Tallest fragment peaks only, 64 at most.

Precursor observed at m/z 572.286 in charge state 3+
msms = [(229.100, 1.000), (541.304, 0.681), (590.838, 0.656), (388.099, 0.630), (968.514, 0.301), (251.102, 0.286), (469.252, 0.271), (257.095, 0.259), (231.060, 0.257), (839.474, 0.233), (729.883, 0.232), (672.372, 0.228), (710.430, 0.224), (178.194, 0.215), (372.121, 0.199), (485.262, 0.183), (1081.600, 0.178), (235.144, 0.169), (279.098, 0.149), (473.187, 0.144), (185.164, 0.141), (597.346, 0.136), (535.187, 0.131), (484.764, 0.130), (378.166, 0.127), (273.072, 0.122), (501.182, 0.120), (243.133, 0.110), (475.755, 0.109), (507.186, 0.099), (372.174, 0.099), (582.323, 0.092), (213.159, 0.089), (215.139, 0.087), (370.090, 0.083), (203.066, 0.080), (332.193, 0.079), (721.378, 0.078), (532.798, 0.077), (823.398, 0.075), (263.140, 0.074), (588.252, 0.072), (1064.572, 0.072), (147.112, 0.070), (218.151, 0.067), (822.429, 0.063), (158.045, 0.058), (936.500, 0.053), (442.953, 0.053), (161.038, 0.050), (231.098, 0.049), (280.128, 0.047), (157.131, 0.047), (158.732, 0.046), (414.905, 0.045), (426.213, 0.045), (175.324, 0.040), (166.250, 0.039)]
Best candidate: C[+39.9949]LDYVLEELKHNAK
Estimated confidence: 75%
Competing matches: none
Observed mass: 1713.836 Da
Peak assignments: y1 (147.11), y2 (218.15), y3 (332.19), y4 (469.25), y5 (597.35), y6 (710.43), y7 (839.47), y8 (968.51), y8²⁺ (484.76), y9 (1081.60), y9²⁺ (541.30), y10²⁺ (590.84), y11²⁺ (672.37), y12²⁺ (729.88), b2 (257.10), b3 (372.12), b4 (535.19), y8-H2O²⁺ (475.76), y9-NH3 (1064.57), y10-NH3²⁺ (582.32), a2 (229.10), internal VL-CO (185.16), internal VL (213.16), internal LE-CO (215.14), internal YV-CO (235.14), internal LE (243.13), internal DY-CO (251.10), internal YV (263.14), internal DY (279.10), internal LEE (372.17), internal DYV (378.17), internal LEEL (485.26)

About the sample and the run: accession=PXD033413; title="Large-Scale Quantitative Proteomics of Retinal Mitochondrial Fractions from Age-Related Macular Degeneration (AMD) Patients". Sample origin: Homo sapiens. The sample: material: retinal pigment epithelium, organelle-enriched fraction; clinical group: no AMD (Minnesota Grading System stage 1). enzyme=trypsin. These spectra were measured on Orbitrap Fusion Lumos.